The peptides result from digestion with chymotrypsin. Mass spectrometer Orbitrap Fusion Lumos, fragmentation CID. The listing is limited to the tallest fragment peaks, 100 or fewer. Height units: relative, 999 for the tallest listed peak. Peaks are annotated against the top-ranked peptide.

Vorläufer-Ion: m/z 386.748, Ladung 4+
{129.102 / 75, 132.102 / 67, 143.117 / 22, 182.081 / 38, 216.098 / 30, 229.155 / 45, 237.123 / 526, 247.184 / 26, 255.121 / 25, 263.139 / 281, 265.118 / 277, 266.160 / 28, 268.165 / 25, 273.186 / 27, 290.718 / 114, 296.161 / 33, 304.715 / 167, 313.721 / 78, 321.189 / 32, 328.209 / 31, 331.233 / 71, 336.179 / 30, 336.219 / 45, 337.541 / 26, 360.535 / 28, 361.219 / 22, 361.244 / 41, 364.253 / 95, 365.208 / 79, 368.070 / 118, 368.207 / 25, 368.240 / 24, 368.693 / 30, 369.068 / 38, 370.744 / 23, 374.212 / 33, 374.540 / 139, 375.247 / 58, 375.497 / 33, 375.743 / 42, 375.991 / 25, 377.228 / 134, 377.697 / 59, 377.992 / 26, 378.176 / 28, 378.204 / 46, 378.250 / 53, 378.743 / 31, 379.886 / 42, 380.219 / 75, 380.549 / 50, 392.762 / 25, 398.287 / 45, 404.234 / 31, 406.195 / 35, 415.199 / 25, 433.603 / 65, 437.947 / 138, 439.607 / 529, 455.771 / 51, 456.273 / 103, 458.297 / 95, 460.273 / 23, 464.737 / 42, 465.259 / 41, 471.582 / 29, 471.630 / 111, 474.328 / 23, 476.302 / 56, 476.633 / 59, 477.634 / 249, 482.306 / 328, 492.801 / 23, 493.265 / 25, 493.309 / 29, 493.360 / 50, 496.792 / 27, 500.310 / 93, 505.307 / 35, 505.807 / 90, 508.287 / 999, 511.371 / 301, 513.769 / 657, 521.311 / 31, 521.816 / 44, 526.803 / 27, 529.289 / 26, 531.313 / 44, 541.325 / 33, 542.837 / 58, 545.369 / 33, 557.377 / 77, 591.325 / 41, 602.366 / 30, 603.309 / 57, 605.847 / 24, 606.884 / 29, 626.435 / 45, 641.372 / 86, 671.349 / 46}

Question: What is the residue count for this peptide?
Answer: 13 amino acid residues.

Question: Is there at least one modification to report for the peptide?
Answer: Yes, the peptide has carbamidomethylation on C6.

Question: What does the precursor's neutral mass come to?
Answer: 1542.963 Da, where the mass equals 4 times (m/z − 1.00728).

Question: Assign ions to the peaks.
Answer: 132.102 [y1], 229.155 [y4-17(2+)], 273.186 [y5(2+)], 361.244 [y3], 377.228 [b6-17(2+)], 437.947 [b11(3+)], 439.607 [y11(3+)], 471.630 [b12(3+)], 474.328 [y4], 482.306 [y12(3+)], 500.310 [b8(2+)], 545.369 [y5], 602.366 [y10(2+)]

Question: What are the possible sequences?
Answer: VKLRIC(+57.02)TKAIKTL
Confidence in the match: 99%

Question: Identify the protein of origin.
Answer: Large ribosomal subunit protein bL28c (CHLRE_06g265800v5, A8HWS8), residues 79 to 91.

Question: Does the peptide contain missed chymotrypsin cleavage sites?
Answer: Number missed: 1, directly after L3.